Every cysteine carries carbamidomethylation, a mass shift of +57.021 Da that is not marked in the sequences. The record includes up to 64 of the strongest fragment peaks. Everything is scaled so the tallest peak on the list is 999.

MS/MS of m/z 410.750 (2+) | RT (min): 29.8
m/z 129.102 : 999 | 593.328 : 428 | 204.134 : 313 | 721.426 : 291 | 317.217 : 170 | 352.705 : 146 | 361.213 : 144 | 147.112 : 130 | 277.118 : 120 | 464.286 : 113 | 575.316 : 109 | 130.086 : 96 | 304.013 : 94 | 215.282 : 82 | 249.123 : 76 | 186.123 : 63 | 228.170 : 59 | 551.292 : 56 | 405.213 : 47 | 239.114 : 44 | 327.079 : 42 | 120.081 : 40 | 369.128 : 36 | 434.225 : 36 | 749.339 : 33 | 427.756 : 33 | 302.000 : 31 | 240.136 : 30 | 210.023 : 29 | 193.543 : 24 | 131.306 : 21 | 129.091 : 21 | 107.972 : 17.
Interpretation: VKEFIGK
Estimated probability: 99%
Close rivals: none
Modified residues: none
Theoretical neutral mass: 819.4854 Da
Share of listed intensity explained: 84%
Bond coverage: 6 of 6
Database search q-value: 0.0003
Measured neutral mass: 819.485 Da
Residues the ladder does not order: none
Marked peaks:
mz,ion
120.081,Imm-F
129.102,y1-18
130.086,y1-17
147.112,y1
186.123,y2-18
204.134,y2
228.170,b2
249.123,internal-EF-28
277.118,internal-EF
317.217,y3
352.705,y6-17^2
361.213,y6^2
405.213,internal-KEF
464.286,y4
575.316,y5-18
593.328,y5
721.426,y6

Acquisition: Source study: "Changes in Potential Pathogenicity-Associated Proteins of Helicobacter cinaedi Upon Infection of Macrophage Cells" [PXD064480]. The sample material stems from Helicobacter cinaedi CCUG 18818 = ATCC BAA-847. Proteolytic enzyme: trypsin. Tandem mass spectra were obtained on Q Exactive HF.